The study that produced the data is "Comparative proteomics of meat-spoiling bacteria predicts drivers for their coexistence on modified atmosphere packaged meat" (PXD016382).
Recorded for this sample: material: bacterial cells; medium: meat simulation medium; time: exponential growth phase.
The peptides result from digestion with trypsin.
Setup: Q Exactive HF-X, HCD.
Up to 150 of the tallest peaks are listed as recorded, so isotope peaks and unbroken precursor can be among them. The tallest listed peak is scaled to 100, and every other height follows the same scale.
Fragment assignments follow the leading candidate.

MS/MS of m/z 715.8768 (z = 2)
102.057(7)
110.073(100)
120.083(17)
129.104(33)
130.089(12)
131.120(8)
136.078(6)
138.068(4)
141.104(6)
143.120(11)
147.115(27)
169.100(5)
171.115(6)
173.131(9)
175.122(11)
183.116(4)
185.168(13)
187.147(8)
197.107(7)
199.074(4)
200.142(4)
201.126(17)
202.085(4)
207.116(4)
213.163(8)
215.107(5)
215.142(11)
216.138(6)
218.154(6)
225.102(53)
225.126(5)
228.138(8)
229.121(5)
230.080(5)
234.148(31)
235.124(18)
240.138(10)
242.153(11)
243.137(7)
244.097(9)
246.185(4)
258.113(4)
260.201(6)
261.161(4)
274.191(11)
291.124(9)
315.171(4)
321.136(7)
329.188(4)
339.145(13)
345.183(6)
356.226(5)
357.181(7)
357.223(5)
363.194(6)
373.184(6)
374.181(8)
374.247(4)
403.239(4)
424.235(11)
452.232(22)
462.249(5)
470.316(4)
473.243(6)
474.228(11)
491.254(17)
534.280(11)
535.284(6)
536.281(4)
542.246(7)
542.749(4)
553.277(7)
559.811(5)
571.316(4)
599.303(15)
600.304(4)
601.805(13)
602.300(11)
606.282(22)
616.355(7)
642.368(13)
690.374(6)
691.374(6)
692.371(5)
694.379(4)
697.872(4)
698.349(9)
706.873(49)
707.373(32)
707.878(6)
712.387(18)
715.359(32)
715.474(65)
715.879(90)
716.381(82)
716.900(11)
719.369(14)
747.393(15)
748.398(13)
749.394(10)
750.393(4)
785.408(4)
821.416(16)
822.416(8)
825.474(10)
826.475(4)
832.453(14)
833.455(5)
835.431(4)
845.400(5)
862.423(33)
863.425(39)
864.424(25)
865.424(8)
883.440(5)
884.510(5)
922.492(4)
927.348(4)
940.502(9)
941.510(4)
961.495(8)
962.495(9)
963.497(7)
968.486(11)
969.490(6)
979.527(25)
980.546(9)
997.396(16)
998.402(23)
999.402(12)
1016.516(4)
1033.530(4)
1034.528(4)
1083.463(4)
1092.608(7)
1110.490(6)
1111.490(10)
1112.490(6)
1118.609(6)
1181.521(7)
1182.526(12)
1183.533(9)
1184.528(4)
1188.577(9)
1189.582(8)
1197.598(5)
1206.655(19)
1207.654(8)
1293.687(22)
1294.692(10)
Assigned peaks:
  102.057 imm E
  110.073 imm H
  120.083 imm F
  129.104 y1-H2O
  130.089 y1-NH3
  147.115 y1
  197.107 a2
  200.142 internal NI-CO
  201.126 internal ID-CO
  202.085 internal SN
  216.138 y2-H2O
  225.102 b2
  228.138 internal NI
  229.121 internal ID
  234.148 y2
  244.097 internal DQ
  258.113 internal QE
  315.171 internal SNI
  321.136 b3-H2O
  339.145 b3
  345.183 y3-H2O
  357.181 internal IDQ
  363.194 y3
  374.247 internal IFL
  424.235 a4
  452.232 b4
  473.243 y4-H2O
  474.228 y4-NH3
  491.254 y4
  599.303 b5
  600.304 b5 M+1
  606.282 y5
  694.379 b6-H2O
  706.873 prec-H2O²⁺
  707.373 prec-H2O²⁺ M+1
  707.878 prec-H2O²⁺ M+2
  712.387 b6
  715.879 prec²⁺
  716.381 prec²⁺ M+1
  719.369 y6
  825.474 b7
  826.475 b7 M+1
  832.453 y7
  833.455 y7 M+1
  922.492 b8-H2O
  940.502 b8
  941.510 b8 M+1
  962.495 y8-NH3
  963.497 y8-NH3 M+1
  979.527 y8
  1092.608 y9
  1197.598 b10
  1206.655 y10
  1207.654 y10 M+1
  1293.687 y11
  1294.692 y11 M+1
Putative peptide: HSNIFLIDQESK, probability 0.99
Modifications: none
Elemental formula: C63H99N17O21
Matched intensity: 52%
Backbone bonds with an ion: 11 of 11
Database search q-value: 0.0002
Taxon: Carnobacterium divergens
Neutral mass: 1429.739 Da